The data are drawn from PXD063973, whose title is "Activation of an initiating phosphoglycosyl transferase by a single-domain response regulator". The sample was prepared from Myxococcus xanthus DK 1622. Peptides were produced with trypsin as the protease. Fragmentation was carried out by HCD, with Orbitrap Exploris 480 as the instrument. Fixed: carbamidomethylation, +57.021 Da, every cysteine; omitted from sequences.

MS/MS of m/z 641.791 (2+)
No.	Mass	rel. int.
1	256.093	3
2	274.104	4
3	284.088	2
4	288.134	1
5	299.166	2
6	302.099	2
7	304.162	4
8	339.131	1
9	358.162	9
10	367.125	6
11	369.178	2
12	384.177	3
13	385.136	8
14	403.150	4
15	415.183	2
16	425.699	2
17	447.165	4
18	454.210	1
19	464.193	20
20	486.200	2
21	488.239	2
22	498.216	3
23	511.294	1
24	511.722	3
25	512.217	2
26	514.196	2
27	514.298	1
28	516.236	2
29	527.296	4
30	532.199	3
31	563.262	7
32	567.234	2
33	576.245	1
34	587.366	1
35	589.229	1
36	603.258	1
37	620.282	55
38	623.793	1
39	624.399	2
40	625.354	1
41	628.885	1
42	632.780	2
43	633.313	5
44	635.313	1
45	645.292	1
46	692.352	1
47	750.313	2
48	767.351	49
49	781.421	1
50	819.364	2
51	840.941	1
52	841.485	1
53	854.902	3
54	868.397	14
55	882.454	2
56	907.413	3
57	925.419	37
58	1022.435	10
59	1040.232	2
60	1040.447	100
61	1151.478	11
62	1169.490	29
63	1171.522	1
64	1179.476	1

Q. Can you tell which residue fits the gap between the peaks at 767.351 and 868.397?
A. The distance between the peaks is 101.046, which fits the residue mass of threonine (T), 101.048.

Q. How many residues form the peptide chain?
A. Peptide length = 11 residues.

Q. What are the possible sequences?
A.
- IEDGTFGVCER (confidence 0.99)

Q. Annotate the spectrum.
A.
ion	m/z
int. DGT-H2O	256.093
int. DGT	274.104
int. EDG-H2O	284.088
int. EDG	302.099
y2	304.162
b3	358.162
y6^2	384.177
b4	415.183
y7-H2O^2	425.699
y3-NH3	447.165
y8-H2O^2	454.210
y3	464.193
a5	488.239
b5-H2O	498.216
y9-H2O^2	511.722
y9-NH3^2	512.217
b5	516.236
y4	563.262
y10-H2O^2	576.245
y5-NH3	603.258
y5	620.282
precursor-H2O^2	632.780
b6-H2O	645.292
y6	767.351
y7	868.397
y8-H2O	907.413
y8	925.419
y9-H2O	1022.435
y9	1040.447
y10-H2O	1151.478
y10	1169.490